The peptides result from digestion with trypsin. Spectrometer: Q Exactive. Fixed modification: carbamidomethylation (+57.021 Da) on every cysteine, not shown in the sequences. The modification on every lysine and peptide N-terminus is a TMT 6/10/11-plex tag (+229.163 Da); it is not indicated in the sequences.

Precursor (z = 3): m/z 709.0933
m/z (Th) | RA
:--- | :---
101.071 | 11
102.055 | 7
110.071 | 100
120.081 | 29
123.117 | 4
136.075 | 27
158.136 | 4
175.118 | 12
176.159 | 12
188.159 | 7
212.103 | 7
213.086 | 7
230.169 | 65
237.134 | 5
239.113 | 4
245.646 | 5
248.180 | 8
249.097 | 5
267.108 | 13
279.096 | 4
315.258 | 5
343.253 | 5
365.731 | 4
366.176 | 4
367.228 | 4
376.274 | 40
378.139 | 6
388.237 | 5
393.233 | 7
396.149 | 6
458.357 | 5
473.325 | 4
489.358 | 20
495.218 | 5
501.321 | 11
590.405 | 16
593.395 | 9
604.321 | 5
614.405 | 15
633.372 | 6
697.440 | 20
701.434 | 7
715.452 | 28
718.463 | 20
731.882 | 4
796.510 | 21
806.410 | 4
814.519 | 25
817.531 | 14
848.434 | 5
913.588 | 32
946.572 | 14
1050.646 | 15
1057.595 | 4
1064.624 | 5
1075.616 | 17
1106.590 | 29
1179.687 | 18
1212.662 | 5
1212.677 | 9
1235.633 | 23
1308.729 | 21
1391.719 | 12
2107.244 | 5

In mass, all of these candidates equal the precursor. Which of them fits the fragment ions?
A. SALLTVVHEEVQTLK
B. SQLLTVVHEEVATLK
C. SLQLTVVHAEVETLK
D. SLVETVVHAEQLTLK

It's A: SALLTVVHEEVQTLK.

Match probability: 99%
Assignments:
- 101.071: immonium Q
- 102.055: immonium E
- 110.071: immonium H
- 230.169: tag ion
- 237.134: VH internal
- 239.113: HE-CO internal
- 249.097: HE-H2O internal
- 267.108: HE internal
- 366.176: VHE internal
- 376.274: y1
- 378.139: HEE-H2O internal
- 388.237: b2
- 396.149: HEE internal
- 473.325: a3
- 489.358: y2
- 495.218: VHEE internal
- 501.321: b3
- 590.405: y3
- 614.405: b4
- 697.440: b5-H2O
- 701.434: y4-NH3
- 715.452: b5
- 718.463: y4
- 796.510: b6-H2O
- 814.519: b6
- 817.531: y5
- 913.588: b7
- 946.572: y6
- 1050.646: b8
- 1057.595: y7-H2O
- 1075.616: y7
- 1179.687: b9
- 1212.677: y8
- 1308.729: b10